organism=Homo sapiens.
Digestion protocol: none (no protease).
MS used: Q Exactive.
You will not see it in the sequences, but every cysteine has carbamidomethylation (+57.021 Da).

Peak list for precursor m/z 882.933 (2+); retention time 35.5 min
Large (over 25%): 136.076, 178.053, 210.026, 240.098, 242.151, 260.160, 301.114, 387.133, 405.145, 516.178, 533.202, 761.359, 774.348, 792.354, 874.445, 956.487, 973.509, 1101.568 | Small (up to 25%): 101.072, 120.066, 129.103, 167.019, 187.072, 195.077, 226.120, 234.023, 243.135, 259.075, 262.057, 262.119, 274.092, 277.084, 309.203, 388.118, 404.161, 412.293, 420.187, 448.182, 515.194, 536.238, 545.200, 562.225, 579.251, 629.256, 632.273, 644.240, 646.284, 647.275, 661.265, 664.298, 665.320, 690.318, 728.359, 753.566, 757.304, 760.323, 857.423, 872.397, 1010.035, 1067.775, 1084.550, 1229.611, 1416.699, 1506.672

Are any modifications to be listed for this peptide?
Yes, list oxidation on M12.

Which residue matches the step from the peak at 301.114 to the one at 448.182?
The residue matching the gap of 147.068 is phenylalanine (F), residue mass 147.068.

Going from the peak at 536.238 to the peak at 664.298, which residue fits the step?
The interval measures 128.060 and matches glutamine (Q), residue mass 128.059.

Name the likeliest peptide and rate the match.
#1 GENFNKALVQQM[Oxidation]EQL (almost certain)

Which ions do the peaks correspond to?
  260.160 y2
  536.238 y4
  664.298 y5
  792.354 y6
  187.072 b2
  301.114 b3
  448.182 b4
  562.225 b5
  690.318 b6
  761.359 b7
  874.445 b8
  973.509 b9
  1101.568 b10
  242.151 y2-H2O
  243.135 y2-NH3
  646.284 y5-H2O
  647.275 y5-NH3
  728.359 y6-CH4SO
  774.348 y6-H2O
  545.200 b5-NH3
  956.487 b9-NH3
  1084.550 b10-NH3
  420.187 a4
  259.075 int(M[Oxidation]E-H2O)
  262.119 int(NF)
  277.084 int(M[Oxidation]E)
  387.133 int(QM[Oxidation]E-H2O)
  404.161 int(QQM[Oxidation])
  405.145 int(QM[Oxidation]E)
  412.293 int(KALV)
  533.202 int(QQM[Oxidation]E)
  101.072 Imm-Q

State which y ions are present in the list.
y2, y4, y5 and y6.

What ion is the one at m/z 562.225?
Identity of m/z 562.225: b5 - the first 5 residues (GENFN), charge 1+.

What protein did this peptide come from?
Apolipoprotein A-IV (APOA4, P06727), residues 311 to 325.

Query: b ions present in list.
b2, b3, b4, b5, b6, b7, b8, b9 and b10.